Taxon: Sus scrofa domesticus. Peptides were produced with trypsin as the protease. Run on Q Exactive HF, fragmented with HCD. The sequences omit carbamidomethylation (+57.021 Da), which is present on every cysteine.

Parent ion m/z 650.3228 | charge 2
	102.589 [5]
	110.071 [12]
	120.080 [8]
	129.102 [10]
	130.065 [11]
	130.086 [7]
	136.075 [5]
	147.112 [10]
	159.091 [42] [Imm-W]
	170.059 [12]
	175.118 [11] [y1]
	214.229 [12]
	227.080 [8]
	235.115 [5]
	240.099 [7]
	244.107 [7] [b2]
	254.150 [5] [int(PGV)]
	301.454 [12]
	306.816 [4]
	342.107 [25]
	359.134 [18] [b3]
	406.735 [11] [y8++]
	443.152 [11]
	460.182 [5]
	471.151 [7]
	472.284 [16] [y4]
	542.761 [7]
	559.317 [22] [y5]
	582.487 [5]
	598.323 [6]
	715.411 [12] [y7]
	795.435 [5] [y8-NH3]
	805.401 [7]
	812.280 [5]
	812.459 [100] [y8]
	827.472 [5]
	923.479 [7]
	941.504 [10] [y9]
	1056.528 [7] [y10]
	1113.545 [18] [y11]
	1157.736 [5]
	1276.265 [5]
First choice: WGDEPGVSPSIR (confident)
Monoisotopic mass: 1298.6255 Da
Intensity explained: 55%
Precursor neutral mass: 1298.631 Da
Order not fixed by the main ion series: G6-V7, P9-I11